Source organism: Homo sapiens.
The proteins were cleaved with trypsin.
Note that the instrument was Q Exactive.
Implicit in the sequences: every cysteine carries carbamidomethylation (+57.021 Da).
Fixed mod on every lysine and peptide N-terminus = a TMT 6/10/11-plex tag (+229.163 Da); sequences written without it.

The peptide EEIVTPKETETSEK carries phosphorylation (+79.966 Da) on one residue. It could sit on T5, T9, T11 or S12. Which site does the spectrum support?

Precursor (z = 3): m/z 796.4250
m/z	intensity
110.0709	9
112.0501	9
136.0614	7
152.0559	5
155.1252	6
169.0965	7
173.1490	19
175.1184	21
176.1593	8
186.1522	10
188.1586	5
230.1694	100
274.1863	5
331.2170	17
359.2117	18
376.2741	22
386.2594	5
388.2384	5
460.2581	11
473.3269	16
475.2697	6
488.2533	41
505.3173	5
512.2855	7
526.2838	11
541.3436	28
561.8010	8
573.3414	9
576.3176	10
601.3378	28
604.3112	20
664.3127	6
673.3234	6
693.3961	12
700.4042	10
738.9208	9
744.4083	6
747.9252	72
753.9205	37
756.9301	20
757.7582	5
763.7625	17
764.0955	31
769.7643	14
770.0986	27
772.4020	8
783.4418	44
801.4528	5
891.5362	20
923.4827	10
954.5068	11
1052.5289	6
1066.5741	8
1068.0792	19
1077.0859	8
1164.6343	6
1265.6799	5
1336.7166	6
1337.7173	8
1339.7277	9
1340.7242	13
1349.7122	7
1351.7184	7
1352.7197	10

The fragment evidence, y9^2 at 753.9205, y6 at 923.4827 and y7 at 1052.5289, agrees with T5 but not with T9. The fragment evidence, y4 at 693.3961, y9^2 at 753.9205 and y6 at 923.4827, agrees with T5 but not with T11. For y4 at 693.3961, y9^2 at 753.9205 and y6 at 923.4827, T5 gives a match and placement on S12 gives none. The modification is placed on T5, which gives EEIVT[Phospho]PKETETSEK.

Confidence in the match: 99%
Labelled peaks:
intact tag	230.1694
a1	331.2170
b1	359.2117
y1	376.2741
a2	460.2581
b2	488.2533
y2	505.3173
a3	573.3414
b3	601.3378
y4	693.3961
b4	700.4042
y9^2	753.9205
prec-H3PO4^3	763.7625
prec-H3PO4^3 13C	764.0955
b5-H3PO4	783.4418
y6	923.4827
y7	1052.5289